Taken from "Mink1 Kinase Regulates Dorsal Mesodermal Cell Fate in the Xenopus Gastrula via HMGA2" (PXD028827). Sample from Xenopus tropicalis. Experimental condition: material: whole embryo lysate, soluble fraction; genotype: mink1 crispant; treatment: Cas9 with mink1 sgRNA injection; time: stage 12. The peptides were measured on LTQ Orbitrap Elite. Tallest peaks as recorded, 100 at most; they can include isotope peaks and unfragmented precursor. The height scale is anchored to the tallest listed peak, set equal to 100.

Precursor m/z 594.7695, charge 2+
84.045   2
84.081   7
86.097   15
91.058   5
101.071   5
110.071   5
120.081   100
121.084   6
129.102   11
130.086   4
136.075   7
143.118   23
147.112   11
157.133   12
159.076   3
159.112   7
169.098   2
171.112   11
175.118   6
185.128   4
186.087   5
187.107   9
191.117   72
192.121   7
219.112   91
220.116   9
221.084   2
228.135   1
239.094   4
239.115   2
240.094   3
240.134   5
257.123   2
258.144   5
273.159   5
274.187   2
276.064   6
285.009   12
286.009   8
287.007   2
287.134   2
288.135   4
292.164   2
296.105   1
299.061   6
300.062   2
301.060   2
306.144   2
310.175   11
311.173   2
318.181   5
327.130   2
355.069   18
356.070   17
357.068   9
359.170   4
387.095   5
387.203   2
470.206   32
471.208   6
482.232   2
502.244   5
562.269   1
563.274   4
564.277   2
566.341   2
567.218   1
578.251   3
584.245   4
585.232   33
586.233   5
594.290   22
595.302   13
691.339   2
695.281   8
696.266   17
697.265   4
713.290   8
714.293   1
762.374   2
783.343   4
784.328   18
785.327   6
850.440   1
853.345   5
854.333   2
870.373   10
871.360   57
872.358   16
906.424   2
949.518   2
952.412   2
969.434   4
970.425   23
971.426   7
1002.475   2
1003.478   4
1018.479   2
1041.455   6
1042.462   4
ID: FAVSAQN(deam)C(cam)YK
ID confidence: good
Mods: deamidation on N7 and carbamidomethylation on C8; Precursor error: -3.1 ppm; Explained intensity: 72%; Bonds covered: 9 of 9; From protein: Triosephosphate isomerase (tpi1, B0BM40); Residues: 59-68; Species: Xenopus tropicalis; Order taken from the database: none
Annotated peaks: 84.045 = imm Q-NH3, 84.081 = imm K-NH3, 101.071 = imm Q, 120.081 = imm F, 121.084 = imm F iso1, 129.102 = y1-H2O+, 130.086 = y1-NH3+, 136.075 = imm Y, 143.118 = int(AV-CO), 147.112 = y1+, 159.076 = int(SA), 159.112 = int(VS-CO), 169.098 = int(VS-H2O), 171.112 = int(AV), 187.107 = int(VS), 191.117 = a2+, 192.121 = a2+ iso1, 219.112 = b2+, 220.116 = b2+ iso1, 240.134 = int(AVS-H2O), 258.144 = int(AVS), 276.064 = int(N(deam)C(cam)), 287.134 = int(SAQ), 292.164 = y2-H2O+, 310.175 = y2+, 311.173 = y2+ iso1, 318.181 = b3+, 387.203 = b4-H2O+, 470.206 = y3+, 471.208 = y3+ iso1, 567.218 = y4-H2O+, 585.232 = y4+, 586.233 = y4+ iso1, 696.266 = y5-NH3+, 697.265 = y5-NH3+ iso1, 713.290 = y5+, 714.293 = y5+ iso1, 784.328 = y6+, 785.327 = y6+ iso1, 853.345 = y7-H2O+, 854.333 = y7-NH3+, 871.360 = y7+, 872.358 = y7+ iso1, 952.412 = y8-H2O+, 970.425 = y8+, 971.426 = y8+ iso1, 1041.455 = y9+, 1042.462 = y9+ iso1